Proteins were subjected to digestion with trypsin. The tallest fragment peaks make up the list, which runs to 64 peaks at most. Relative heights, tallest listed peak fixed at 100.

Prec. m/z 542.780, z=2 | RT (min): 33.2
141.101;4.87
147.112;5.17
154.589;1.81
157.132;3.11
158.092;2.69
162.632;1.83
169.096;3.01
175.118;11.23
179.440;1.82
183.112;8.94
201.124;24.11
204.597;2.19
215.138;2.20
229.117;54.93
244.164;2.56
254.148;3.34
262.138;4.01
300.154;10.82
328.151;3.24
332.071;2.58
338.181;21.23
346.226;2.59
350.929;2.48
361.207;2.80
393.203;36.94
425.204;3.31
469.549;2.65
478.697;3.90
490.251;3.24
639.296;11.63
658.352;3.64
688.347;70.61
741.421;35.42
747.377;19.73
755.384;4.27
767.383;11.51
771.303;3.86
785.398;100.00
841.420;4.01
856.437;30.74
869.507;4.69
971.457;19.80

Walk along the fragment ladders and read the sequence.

A precursor at m/z 542.780 with charge 2+ means a neutral mass of 1083.545 Da.

y series, reading in from the C-terminus, initial value water plus a proton (19.018):
y1 147.112: +128.094 = K
y2 262.138: +115.026 = D
y3 361.207: +99.069 = V
y4 490.251: +129.044 = E
y6 688.347: +198.096 = a gap that fits P + T (order open)
y7 785.398: +97.051 = P
y8 856.437: +71.039 = A
y9 971.457: +115.020 = D
Spacing between the final y ion and MH+: 113.10 = L/I

b series, read from the N-terminus, starting from a proton (1.007):
b2 229.117: +228.110 = a gap that fits D + L/I, or E + V, or M + P (order open)
b3 300.154: +71.037 = A

The steps fix LDAP[198.096]EVDK, where a mass stands for residues that they leave open. Each L may be isoleucine.

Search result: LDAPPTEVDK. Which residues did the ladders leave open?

198.096 = PT (calculated 198.100)
Calculated mass 1083.545 Da; observed 1083.545 Da.

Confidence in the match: 0.99
Peak annotations: internal AP-CO at 141.101; y1 at 147.112; internal AP at 169.096; a2 at 201.124; b2 at 229.117; y2 at 262.138; b3 at 300.154; internal PTE at 328.151; y3 at 361.207; y7^2 at 393.203; y4 at 490.251; internal PPTEVD at 639.296; y6 at 688.347; y7-H2O at 767.383; y7 at 785.398; y8 at 856.437; y9 at 971.457